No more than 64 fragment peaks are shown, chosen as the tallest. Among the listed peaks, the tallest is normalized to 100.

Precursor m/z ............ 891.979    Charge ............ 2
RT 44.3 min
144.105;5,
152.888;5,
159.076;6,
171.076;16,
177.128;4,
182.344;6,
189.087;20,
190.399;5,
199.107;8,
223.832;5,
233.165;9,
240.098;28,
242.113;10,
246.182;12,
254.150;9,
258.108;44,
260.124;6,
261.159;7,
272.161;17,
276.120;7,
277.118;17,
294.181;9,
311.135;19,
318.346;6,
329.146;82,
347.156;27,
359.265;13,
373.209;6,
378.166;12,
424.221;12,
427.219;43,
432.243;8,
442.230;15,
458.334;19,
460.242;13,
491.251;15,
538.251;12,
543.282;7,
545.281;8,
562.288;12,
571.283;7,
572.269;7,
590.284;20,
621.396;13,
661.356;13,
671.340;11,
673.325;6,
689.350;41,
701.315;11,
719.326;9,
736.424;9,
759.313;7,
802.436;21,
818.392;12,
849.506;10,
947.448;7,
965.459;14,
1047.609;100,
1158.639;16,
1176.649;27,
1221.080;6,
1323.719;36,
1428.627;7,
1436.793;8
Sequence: STSALFEPTLDYVIVK
Estimated probability: 0.99
Modifications: none
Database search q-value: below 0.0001
From protein: Carbamoyl-phosphate synthase, large subunit (carB, A5FNT7)
Taxon: Flavobacterium johnsoniae
Precursor neutral mass: 1781.943 Da
Fragment ions:
159.076	int(SA)
171.076	b2-H2O
189.087	b2
199.107	int(PT)
233.165	int(LF-CO)
242.113	int(TSA-H2O)
246.182	y2
254.150	int(SAL-H2O)
258.108	b3-H2O
260.124	int(TSA)
261.159	int(LF)
272.161	int(SAL)
276.120	b3
277.118	int(FE)
329.146	b4-H2O
347.156	b4
359.265	y3
373.209	int(TSAL)
378.166	int(DYV)
427.219	int(PTLD)
432.243	a5
442.230	b5-H2O
458.334	y4
460.242	b5
491.251	int(LDYV)
590.284	int(PTLDY)
621.396	y5
689.350	int(PTLDYV)
736.424	y6
849.506	y7
1047.609	y9
1158.639	y10-H2O
1176.649	y10
1323.719	y11
1436.793	y12

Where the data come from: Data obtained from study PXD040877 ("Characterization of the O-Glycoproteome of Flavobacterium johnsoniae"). Origin (species): Flavobacterium johnsoniae UW101. Sample details: strain: UW101; extract: SDS-PAGE gel bands, trypsin digest. Peptides were produced with trypsin as the protease. Acquisition was done on Orbitrap Fusion Lumos.